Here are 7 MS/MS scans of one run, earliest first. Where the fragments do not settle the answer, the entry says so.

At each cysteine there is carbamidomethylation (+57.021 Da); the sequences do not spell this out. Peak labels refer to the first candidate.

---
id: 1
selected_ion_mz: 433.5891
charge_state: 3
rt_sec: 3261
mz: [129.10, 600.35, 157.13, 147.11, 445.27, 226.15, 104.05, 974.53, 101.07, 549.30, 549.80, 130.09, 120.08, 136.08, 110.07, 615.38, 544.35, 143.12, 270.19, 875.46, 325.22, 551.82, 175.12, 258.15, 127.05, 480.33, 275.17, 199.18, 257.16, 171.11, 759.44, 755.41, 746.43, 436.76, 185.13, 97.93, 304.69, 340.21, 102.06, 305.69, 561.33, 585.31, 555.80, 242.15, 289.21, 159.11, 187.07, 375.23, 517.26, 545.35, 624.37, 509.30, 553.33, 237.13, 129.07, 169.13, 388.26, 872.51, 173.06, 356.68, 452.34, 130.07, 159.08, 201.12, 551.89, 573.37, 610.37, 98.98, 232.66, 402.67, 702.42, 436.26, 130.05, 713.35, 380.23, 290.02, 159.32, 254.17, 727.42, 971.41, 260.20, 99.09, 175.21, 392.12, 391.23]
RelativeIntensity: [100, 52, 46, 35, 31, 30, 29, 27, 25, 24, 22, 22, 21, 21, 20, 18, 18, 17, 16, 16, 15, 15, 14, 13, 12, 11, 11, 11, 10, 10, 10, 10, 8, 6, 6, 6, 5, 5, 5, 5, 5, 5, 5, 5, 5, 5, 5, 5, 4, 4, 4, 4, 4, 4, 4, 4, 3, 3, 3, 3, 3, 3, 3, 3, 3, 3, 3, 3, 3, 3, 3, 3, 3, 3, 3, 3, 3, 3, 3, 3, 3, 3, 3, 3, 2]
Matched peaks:
mz,ion
101.07,a2
129.07,b2
129.10,y1-H2O
130.09,y1-NH3
147.11,y1
242.15,b3
260.20,y2
380.23,y6++
388.26,y3
436.76,y7++
702.42,y5
759.44,y6
872.51,y7
Candidates:
#1 AGLQGLGWKQIK | 80%
#2 another sequence or form | 20%

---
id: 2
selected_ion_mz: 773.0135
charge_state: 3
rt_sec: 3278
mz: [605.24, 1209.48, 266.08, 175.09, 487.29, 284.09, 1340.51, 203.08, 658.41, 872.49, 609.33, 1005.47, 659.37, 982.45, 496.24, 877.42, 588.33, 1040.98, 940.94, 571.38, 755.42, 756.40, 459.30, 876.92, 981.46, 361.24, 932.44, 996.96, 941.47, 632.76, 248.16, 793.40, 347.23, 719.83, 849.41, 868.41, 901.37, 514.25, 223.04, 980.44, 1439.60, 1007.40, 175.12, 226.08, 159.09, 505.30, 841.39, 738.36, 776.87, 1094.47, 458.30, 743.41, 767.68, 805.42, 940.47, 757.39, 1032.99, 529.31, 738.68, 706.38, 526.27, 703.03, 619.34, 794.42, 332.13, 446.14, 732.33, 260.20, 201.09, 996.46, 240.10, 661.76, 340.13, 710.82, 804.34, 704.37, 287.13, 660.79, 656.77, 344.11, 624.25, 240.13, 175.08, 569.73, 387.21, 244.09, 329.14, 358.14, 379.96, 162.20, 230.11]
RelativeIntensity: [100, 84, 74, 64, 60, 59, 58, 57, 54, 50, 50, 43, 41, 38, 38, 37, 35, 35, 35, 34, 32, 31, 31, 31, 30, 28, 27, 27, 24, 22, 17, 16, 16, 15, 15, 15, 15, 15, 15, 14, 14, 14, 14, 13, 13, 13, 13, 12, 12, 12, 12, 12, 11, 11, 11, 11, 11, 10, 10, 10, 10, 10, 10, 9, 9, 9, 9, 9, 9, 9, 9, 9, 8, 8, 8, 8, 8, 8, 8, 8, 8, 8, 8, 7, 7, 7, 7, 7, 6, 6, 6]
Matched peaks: none
Candidates: unassigned

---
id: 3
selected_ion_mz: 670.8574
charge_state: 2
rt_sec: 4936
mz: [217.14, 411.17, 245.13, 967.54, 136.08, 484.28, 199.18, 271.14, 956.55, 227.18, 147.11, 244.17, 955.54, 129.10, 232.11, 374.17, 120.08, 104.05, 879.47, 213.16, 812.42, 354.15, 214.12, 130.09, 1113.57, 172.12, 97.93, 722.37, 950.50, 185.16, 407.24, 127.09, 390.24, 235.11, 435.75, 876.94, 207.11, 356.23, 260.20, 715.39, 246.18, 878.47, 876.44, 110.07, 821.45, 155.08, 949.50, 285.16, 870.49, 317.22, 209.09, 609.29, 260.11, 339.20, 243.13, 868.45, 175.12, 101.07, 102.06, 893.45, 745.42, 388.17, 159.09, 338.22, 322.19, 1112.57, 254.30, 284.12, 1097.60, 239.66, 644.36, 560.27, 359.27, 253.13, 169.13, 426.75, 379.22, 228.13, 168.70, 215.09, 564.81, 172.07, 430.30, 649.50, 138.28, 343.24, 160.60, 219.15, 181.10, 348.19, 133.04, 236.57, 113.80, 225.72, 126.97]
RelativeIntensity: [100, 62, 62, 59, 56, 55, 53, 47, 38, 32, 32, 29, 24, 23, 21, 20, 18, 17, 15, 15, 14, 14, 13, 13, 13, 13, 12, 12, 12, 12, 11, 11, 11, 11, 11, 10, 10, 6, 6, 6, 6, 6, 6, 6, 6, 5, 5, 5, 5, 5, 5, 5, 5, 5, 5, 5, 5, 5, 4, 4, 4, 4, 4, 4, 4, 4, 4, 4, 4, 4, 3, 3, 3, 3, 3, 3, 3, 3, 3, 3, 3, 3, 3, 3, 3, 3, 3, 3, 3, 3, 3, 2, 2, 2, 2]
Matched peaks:
mz,ion
102.06,E immonium
104.05,M immonium
129.10,y1-H2O
130.09,y1-NH3
147.11,y1
217.14,a2
245.13,b2
246.18,y2
284.12,internal EPG
374.17,b3
407.24,y7++
426.75,y8-H2O++
435.75,y8++
484.28,y9++
609.29,internal PGPEEV
870.49,y8
967.54,y9
Candidates:
#1 MLEPGPEEVLVK | 75%
#2 another sequence or form | 25%

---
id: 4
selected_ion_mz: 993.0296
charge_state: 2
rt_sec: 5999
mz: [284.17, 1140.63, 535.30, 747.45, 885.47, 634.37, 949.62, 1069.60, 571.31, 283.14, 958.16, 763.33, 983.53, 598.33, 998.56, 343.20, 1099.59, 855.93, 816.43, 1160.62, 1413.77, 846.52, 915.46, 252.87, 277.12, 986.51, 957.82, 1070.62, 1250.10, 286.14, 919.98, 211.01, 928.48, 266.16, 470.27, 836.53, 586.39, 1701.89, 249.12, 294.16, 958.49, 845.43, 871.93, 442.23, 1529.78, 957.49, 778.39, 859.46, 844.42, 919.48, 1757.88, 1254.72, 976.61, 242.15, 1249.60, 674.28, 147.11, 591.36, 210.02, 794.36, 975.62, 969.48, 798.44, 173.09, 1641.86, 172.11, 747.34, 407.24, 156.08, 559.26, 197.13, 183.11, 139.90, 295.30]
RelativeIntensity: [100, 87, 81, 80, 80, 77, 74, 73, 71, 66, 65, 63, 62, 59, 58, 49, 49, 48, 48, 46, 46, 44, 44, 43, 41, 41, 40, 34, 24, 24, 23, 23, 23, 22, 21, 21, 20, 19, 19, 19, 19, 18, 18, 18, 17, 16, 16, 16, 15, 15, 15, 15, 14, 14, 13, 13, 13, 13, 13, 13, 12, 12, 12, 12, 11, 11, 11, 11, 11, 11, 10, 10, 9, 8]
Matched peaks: none
Candidates: none found

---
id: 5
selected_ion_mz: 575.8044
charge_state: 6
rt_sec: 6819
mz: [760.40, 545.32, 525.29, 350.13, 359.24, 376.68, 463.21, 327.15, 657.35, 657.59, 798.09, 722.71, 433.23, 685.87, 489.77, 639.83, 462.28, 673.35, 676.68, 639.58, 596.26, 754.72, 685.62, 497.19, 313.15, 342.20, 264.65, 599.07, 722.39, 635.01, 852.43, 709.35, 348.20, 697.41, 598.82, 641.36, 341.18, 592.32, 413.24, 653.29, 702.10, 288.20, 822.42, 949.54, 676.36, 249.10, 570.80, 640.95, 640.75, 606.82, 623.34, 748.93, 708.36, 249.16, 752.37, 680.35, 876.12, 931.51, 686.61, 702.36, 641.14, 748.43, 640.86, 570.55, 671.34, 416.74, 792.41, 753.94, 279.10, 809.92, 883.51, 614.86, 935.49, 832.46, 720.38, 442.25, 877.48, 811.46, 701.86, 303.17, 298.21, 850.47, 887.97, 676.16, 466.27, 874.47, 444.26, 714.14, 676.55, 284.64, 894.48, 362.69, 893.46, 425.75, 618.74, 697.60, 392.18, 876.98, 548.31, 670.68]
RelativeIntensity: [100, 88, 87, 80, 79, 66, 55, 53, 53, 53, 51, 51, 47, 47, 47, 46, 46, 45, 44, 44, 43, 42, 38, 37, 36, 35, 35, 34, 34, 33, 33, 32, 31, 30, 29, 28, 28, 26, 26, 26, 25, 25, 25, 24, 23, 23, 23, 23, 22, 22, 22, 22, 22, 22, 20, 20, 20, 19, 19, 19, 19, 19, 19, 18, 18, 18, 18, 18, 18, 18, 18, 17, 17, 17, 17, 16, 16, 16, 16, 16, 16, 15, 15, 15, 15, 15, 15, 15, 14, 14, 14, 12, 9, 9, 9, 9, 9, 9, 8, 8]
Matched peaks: none
Candidates: no reliable match

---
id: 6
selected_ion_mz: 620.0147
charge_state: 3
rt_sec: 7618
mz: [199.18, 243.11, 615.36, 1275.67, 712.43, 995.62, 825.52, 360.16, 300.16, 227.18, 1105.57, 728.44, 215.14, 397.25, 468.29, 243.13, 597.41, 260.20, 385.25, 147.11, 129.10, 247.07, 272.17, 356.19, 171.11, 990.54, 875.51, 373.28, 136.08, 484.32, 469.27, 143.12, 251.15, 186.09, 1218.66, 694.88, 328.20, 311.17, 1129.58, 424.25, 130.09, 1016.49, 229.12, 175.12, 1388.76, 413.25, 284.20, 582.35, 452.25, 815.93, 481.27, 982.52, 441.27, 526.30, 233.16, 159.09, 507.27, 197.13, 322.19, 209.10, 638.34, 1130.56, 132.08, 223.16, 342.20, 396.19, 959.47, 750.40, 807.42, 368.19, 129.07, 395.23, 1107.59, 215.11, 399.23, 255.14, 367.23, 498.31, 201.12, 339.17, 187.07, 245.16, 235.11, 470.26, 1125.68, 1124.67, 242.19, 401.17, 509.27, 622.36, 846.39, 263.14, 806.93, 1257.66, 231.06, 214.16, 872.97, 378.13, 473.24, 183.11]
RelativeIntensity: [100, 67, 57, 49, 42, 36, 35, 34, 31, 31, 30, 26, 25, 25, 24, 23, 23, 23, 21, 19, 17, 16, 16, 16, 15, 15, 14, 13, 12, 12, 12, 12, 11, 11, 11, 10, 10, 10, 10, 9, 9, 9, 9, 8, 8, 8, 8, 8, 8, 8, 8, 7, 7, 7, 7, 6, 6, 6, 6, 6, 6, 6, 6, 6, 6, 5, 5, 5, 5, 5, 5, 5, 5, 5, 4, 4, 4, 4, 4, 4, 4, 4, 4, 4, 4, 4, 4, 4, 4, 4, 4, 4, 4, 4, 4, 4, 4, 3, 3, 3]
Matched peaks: none
Candidates: no confident match
Seems to contain ions of: LEGLIDLVIPR/2 at m/z 619.38, with y1 175.12, b2 243.13, y2 272.17, b3 300.16, y4 484.32, y5 597.41, y6 712.43, y7 825.52, y9 995.62, y10 1124.67

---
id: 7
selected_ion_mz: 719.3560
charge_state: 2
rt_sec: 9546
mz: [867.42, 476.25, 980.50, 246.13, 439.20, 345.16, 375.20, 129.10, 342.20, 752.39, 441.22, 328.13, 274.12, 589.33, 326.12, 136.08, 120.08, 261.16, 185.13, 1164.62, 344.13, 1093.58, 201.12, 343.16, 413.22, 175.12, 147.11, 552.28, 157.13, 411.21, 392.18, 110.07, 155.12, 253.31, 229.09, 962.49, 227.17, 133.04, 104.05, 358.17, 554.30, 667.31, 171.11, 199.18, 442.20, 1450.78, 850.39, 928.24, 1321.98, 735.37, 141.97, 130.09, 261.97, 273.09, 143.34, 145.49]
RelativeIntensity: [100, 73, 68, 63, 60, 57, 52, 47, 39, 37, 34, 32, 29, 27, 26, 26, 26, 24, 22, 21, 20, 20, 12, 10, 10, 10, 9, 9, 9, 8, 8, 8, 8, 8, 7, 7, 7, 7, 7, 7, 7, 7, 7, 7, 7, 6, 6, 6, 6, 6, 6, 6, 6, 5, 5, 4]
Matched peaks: none
Candidates: no reliable match

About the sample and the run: Sample from Nematostella vectensis. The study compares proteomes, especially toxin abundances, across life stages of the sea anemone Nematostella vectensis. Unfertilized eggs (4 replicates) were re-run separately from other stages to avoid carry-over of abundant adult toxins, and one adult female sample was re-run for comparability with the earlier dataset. Protein digestion was performed with trypsin. These are HCD spectra acquired on Q Exactive.